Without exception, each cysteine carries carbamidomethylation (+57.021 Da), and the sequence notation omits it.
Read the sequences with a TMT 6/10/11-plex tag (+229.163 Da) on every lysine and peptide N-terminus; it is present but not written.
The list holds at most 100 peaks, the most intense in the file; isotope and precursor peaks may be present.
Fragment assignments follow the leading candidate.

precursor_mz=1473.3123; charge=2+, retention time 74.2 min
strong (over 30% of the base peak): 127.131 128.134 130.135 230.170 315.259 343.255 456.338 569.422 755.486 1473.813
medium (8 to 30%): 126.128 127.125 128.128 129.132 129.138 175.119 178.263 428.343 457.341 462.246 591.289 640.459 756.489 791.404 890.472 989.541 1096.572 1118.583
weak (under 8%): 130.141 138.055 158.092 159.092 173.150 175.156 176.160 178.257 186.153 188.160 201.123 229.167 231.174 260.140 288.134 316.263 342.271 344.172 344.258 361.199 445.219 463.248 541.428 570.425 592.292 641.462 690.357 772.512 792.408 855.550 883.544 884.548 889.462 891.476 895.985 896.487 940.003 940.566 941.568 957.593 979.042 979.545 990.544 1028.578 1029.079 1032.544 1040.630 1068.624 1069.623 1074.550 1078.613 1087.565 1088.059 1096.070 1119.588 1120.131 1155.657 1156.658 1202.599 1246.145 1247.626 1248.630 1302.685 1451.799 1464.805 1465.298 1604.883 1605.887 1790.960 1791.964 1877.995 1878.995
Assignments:
y1 +R	175.119
y2 +W	361.199
y3 +T	462.246
y4 +E	591.289
y5 +V	690.357
y6 +T	791.404
y7 +V	890.472
y8 +V	989.541
y9 +E	1118.583
y10 +E	1247.626
y11 +K	1604.883
y12 +W	1790.960
y12^2	895.985
y13 +S	1877.995
y16^2 +QGQ	1096.070
b1 +I	343.255
b2 +L	456.338
b3 +L	569.422
b4 +A	640.459
b5 +D	755.486
b6 +Q	883.544
b7 +G	940.566
b8 +Q	1068.624
b9 +S	1155.657
b13^2	979.042
b14^2 +V	1028.578
y1-NH3	158.092
y2-NH3	344.172
y3-NH3	445.219
y16-NH3^2	1087.565
b16-NH3^2	1120.131
a1	315.259
a2	428.343
a3	541.428
a6	855.550
a8	1040.630
precursor-NH3^2	1464.805
int VT	201.123
int TW-CO	260.140
int TW	288.134
imm(W)	159.092
whole tag	230.170
reporter	126.128
reporter	127.125
reporter	127.131
reporter	128.128
reporter	128.134
reporter	129.132
reporter	129.138
reporter	130.135
reporter	130.141
whole tag M+1	231.174
a1 M+1	316.263
b1 M+1	344.258
b2 M+1	457.341
y3 M+1	463.248
b3 M+1	570.425
y4 M+1	592.292
b4 M+1	641.462
b5 M+1	756.489
y6 M+1	792.408
b6 M+1	884.548
y7 M+1	891.476
y12^2 M+1	896.487
b7 M+1	941.568
b13^2 M+1	979.545
y8 M+1	990.544
b14^2 M+1	1029.079
b8 M+1	1069.623
y16-NH3^2 M+1	1088.059
y9 M+1	1119.588
b9 M+1	1156.658
y10 M+1	1248.630
precursor-NH3^2 M+1	1465.298
y11 M+1	1605.887
y12 M+1	1791.964
y13 M+1	1878.995
Shortlist: {"ILLADQGQSWKEEVVTVETWR": "near certain"}
PTMs: only the fixed ones | Calculated mass: 2944.6064 Da | Explained intensity: 87% | Bond coverage: 20 of 20 | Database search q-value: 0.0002

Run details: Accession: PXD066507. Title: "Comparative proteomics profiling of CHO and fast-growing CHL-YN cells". Taxon: Cricetulus griseus. Digestion: trypsin. Acquired on Orbitrap Fusion Lumos with HCD.